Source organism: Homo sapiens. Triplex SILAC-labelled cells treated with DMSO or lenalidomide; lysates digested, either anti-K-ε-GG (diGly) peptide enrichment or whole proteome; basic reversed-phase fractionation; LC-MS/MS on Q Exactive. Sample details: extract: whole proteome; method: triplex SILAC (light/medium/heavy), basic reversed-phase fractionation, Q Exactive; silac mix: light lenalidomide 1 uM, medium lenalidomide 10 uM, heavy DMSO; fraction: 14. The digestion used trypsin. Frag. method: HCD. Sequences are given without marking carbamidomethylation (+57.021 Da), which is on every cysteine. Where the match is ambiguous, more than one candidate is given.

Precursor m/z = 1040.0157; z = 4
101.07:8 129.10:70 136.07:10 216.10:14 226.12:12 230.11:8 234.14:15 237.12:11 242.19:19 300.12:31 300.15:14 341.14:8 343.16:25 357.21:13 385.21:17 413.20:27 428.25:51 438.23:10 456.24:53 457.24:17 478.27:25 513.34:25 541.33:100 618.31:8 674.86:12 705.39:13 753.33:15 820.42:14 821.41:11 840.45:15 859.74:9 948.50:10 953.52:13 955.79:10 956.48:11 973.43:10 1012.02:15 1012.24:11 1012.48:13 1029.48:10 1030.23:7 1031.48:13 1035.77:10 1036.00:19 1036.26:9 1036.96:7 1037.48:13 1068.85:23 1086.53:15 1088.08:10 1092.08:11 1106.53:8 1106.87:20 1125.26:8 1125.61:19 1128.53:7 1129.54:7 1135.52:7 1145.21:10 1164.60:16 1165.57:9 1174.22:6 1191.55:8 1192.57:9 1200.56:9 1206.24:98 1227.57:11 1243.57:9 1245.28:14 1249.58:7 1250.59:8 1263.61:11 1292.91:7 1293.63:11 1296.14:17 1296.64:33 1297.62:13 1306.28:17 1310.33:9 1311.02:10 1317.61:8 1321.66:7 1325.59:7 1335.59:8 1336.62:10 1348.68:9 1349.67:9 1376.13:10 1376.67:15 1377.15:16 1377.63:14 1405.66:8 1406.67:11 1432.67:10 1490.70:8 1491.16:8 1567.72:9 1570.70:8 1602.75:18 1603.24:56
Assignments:
234.14 → y2
478.27 → y4
705.39 → y6
820.42 → y7
948.50 → y8
1164.60 → y10
618.31 → y11(2+)
674.86 → y12(2+)
1031.48 → y18(2+)
1296.14 → y22(2+)
1602.75 → y27(2+)
1068.85 → y27(3+)
1106.53 → y28(3+)
1206.24 → y31(3+)
1348.68 → y35(3+)
242.19 → b2
357.21 → b3
428.25 → b4
541.33 → b5
840.45 → b8
953.52 → b9
129.10 → y1-H2O
1088.08 → b19-H2O(2+)
513.34 → a5
1035.77 → prec-NH3(4+)
300.12 → internal-PSD
300.15 → internal-DAL
341.14 → internal-PQD
343.16 → internal-DIN
413.20 → internal-LPSD
101.07 → imm(Q)
136.07 → imm(Y)
1296.64 → y22(2+) isotope
1603.24 → y27(2+) isotope
Proposed peptides:
  IKDALPSDLPQDLCPLYRPGEWEDLASEKDINPFSK (fairly confident)
Elemental formula: C186H286N46O60S | Precursor mass error: -3.0 ppm | Intensity explained: 53% | Cleavages seen: 17 of 35 | Protein match: Nuclear receptor coactivator 7 (NCOA7, Q8NI08) | Protein positions: 289-324 | Taxon: Homo sapiens | Precursor neutral mass: 4156.034 Da | Residues the ladder does not order: P6-D8, P10-C14, P15-R18, P19-D24, S27-E28, I31-N32, P33-F34, S35-K36